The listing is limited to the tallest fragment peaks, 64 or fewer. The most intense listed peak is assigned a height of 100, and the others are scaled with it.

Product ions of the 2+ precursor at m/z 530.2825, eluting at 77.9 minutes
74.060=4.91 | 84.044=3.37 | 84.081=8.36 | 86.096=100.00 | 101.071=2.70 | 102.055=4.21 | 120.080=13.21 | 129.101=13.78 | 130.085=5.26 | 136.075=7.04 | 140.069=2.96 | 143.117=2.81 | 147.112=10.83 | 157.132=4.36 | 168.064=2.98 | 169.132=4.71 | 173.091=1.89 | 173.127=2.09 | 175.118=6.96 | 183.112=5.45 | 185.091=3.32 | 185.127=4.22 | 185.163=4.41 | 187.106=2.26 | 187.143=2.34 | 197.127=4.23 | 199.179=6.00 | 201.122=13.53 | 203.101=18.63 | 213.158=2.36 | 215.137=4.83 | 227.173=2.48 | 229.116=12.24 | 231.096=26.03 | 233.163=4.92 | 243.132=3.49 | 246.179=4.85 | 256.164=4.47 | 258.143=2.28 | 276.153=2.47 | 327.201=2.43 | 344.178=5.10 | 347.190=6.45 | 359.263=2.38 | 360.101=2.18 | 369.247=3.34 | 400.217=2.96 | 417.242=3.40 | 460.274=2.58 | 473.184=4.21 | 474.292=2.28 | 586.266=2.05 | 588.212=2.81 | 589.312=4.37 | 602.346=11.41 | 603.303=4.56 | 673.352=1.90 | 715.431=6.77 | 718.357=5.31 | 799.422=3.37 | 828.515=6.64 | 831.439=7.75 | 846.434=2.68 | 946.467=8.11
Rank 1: IDLEDDIVK
P(correct): 0.99
Modified residues: none
Elemental formula: C46H78N10O18
Calculated mass: 1058.5496 Da
Mass error: +0.8 ppm
Explained intensity: 52%
Backbone bonds with an ion: 8 of 8
Observed mass: 1058.550 Da
Matched peaks: immonium E-H2O 84.044, immonium K-NH3 84.081, immonium L/I 86.096, immonium E 102.055, y1-H2O 129.101, y1-NH3 130.085, y1 147.112, internal IV-CO 185.163, a2 201.122, internal IV 213.158, internal LE-CO 215.137, b2 229.116, internal LE 243.132, y2 246.179, y3 359.263, internal EDD 360.101, internal DLED 473.184, y4 474.292, b5 586.266, y5 589.312, y6 718.357, y7 831.439, y8 946.467

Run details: The protease here was trypsin. Spectra were recorded on Q Exactive Plus using HCD fragmentation.